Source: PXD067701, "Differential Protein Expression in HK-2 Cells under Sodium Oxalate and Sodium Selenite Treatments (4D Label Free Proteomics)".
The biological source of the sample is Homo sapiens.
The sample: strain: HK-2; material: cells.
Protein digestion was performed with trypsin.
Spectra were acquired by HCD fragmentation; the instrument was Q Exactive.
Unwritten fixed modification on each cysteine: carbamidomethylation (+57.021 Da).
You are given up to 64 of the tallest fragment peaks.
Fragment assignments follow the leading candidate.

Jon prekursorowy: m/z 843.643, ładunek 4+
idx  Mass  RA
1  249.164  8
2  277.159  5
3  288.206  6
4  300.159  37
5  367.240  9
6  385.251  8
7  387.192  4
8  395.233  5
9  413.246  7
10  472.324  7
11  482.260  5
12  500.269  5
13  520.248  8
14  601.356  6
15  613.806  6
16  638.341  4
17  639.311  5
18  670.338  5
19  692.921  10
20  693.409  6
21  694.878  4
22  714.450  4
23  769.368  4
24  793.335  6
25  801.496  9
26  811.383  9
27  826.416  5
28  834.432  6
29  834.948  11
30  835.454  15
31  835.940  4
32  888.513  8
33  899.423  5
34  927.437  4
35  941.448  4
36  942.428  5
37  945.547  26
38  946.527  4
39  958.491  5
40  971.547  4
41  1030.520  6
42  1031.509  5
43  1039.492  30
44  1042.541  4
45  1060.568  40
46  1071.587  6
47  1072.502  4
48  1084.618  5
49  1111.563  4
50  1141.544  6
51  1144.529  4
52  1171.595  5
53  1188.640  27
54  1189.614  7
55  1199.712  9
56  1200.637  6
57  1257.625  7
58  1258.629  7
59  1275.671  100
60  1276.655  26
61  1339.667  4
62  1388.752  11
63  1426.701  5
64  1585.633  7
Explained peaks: 639.311 y5 | 811.383 y7 | 942.428 y8 | 1039.492 y9 | 520.248 y9^2 | 277.159 b2 | 249.164 a2
Leading candidate: YITEPEMVFEEHEVNEDIQPMTAFESEK [weak, 60%]; alternatively another sequence or form [weak, 40%]
Neutral mass: 3370.543 Da
Probably co-isolated: EGLISQDGSSLEALLR [z=2] - 288.206 y2 | 300.159 b3 | 413.246 b4 | 801.496 y7 | 945.547 y9 | 1188.640 y11 | 1275.671 y12 | 1388.752 y13